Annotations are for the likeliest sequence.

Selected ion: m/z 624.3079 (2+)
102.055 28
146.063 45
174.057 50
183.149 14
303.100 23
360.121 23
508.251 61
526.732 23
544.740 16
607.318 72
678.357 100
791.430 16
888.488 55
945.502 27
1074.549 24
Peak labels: imm. E 102.055, a1 146.063, b1 174.057, b2 303.100, b3 360.121, y4 508.251, y5 607.318, y6 678.357, y7 791.430, y8 888.488, y9 945.502, y10 1074.549
Match: (ac)-MEGPLAVFGER, probability 99%
Error: -0.3 ppm; Backbone bonds with an ion: 7 of 10; Order taken from the database: F8-R11

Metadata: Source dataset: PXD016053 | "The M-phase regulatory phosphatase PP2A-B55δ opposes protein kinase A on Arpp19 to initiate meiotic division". Organism of origin: Xenopus laevis. The protease used was trypsin. The measurements were made on Q Exactive Plus.